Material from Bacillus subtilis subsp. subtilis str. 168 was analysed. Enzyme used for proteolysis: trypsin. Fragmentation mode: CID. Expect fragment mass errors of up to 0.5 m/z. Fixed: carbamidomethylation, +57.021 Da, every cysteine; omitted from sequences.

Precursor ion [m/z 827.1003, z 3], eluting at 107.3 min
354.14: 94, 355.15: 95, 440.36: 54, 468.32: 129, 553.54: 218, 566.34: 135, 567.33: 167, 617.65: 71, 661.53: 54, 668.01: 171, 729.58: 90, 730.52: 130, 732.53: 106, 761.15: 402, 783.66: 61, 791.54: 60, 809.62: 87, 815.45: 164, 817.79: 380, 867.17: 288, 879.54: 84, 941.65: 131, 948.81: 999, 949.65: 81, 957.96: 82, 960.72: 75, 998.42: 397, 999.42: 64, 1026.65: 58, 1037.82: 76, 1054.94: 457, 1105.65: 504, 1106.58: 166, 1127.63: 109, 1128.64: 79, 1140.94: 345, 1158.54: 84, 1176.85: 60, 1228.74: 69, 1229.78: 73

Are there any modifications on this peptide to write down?
No reportable modification.

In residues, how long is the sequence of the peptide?
The peptide has 23 residues.

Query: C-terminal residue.
It is lysine (K).

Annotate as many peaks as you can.
b(4)-18	354.14
b(4)-17	355.15
y(8)^2+	440.36
b(5)-17	468.32
y(10)^2+	553.54
b(6)-18	566.34
b(6)-17	567.33
y(11)^2+	617.65
y(6)	661.53
y(12)^2+	668.01
b(7)-18	729.58
b(7)-17	730.52
y(7) or y(13)^2+	732.53
y(14)^2+	761.15
y(15)^2+	817.79
y(16)^2+	867.17
y(8)	879.54
b(9)-18	941.65
y(17)^2+	948.81
y(18)^2+	998.42
b(20)-18^2+	1037.82
y(19)^2+	1054.94
y(10)	1105.65
y(10) iso1	1106.58
b(11)-18	1127.63
y(21)^2+	1140.94
b(22)-18^2+ or b(22)-17^2+	1158.54
b(12)-18	1228.74
b(12)-17	1229.78

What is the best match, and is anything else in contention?
QAGDLVYVIGETKPEFAGSELQK (highly likely)

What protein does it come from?
Phosphoribosylformylglycinamidine synthase subunit PurL (purL, P12042), residues 575 to 597.

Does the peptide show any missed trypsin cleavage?
Missed cleavages: none.

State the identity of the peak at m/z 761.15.
Assignment for m/z 761.15: y(14)^2+, i.e. the last 14 residues (GETKPEFAGSELQK), charge 2+.